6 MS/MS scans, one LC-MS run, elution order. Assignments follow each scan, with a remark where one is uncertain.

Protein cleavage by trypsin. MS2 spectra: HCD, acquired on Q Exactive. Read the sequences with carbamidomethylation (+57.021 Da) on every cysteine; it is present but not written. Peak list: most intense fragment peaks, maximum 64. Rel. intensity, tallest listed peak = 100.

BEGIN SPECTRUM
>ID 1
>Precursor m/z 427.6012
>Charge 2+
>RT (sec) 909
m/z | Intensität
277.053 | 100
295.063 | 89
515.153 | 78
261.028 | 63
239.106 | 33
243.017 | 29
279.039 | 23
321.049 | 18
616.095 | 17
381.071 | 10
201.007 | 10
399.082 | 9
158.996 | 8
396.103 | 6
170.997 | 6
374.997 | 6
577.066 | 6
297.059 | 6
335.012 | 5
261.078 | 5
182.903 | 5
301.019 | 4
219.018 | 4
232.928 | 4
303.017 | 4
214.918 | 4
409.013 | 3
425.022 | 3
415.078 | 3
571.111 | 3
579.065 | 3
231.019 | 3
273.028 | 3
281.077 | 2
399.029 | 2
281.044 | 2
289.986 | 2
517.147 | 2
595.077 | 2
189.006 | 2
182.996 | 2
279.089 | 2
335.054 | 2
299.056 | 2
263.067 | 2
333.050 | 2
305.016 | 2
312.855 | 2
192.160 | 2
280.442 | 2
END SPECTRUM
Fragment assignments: nothing assigned
Peptide: no peptide assigned
Precursor neutral mass: 853.188 Da

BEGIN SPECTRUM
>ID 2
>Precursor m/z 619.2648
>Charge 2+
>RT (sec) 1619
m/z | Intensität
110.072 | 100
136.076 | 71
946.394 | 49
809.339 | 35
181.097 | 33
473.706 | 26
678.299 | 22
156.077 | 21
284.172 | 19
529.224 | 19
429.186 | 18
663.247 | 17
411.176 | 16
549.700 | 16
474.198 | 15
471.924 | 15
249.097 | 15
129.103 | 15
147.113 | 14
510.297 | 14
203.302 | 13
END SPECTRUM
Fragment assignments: y1+ = 147.113; y2+ = 284.172; y5+ = 678.299; y6+ = 809.339; y7+ = 946.394; y7++ = 473.706; b3+ = 429.186; y1-H2O+ = 129.103; y8-NH3++ = 529.224; b3-H2O+ = 411.176; H immonium = 110.072; Y immonium = 136.076
Peptide: YQHMCSFHK (highly likely)
Share of listed intensity explained: 72% | Bonds covered: 5 of 8 | Precursor neutral mass: 1236.515 Da

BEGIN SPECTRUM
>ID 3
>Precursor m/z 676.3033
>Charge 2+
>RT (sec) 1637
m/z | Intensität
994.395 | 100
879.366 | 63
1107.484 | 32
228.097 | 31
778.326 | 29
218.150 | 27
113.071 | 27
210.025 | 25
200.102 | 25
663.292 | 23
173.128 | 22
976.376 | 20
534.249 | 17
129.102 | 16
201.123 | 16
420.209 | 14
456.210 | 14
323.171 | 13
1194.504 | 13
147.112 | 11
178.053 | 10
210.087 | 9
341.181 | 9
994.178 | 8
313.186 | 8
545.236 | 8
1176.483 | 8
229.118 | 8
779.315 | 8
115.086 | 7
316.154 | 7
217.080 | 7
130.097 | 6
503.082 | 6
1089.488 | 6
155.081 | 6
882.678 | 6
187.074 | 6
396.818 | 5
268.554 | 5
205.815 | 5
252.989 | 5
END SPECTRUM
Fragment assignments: nothing assigned
Peptide: no peptide assigned
Precursor neutral mass: 1350.592 Da

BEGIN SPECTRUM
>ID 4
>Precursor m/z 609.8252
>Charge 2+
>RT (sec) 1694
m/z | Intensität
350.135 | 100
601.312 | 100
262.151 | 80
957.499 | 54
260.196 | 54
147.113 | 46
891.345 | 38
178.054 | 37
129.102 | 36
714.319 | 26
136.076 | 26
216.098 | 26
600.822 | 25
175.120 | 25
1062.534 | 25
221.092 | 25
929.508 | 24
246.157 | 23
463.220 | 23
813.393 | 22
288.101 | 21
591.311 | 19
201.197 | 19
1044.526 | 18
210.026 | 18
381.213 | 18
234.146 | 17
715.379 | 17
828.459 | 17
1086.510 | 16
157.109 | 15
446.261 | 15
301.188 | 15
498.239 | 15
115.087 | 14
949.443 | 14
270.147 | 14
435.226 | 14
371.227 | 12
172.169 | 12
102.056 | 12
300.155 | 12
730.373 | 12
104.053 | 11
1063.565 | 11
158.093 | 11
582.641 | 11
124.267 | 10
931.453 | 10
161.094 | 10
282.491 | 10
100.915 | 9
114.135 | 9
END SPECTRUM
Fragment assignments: y1+ = 175.120; y2+ = 262.151; y8+ = 949.443; y9+ = 1062.534; b6+ = 715.379; b7+ = 828.459; b8+ = 957.499; b9+ = 1044.526; y1-H2O+ = 157.109; y1-NH3+ = 158.093; y8-H2O+ = 931.453; a8+ = 929.508; parent-H2O++ = 600.822; parent-NH3++ = 601.312; E immonium = 102.056
Peptide: RLTSEQIESR (highly likely)
Share of listed intensity explained: 35% | Bonds covered: 6 of 9 | Precursor neutral mass: 1217.636 Da

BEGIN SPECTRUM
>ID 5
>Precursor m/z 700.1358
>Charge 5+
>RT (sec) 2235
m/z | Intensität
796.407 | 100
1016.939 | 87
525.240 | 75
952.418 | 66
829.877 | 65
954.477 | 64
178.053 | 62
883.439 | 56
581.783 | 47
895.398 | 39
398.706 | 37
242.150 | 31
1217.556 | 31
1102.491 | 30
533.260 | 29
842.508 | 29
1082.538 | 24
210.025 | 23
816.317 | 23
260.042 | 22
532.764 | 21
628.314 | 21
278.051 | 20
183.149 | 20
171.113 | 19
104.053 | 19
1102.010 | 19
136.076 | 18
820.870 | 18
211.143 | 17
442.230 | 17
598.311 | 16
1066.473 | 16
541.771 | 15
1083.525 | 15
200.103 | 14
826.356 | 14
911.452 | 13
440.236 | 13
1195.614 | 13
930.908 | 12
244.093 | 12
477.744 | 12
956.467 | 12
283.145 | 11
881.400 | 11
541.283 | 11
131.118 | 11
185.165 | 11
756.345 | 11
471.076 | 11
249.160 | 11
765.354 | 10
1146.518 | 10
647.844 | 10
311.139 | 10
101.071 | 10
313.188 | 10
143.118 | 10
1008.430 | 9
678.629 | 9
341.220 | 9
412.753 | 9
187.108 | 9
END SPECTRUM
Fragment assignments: nothing assigned
Peptide: no confident match
Precursor neutral mass: 3495.643 Da

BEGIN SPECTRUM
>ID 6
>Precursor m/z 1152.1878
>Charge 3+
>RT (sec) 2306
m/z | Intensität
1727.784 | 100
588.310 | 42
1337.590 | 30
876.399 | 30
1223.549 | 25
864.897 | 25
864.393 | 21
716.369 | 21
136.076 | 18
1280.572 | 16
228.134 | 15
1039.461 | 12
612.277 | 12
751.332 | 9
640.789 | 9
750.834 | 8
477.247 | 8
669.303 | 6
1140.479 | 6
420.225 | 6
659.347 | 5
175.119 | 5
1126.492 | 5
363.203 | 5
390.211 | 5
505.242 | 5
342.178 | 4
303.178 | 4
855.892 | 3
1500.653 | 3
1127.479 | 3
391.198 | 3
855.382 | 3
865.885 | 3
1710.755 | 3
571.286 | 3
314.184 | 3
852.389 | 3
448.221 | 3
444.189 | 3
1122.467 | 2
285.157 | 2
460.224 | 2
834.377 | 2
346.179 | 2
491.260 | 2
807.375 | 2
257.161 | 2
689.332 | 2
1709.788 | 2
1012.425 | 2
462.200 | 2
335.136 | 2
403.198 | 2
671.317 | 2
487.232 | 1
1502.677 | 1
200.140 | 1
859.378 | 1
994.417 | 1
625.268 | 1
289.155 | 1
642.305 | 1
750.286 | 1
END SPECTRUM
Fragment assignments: nothing assigned
Peptide: no confident match
Precursor neutral mass: 3453.542 Da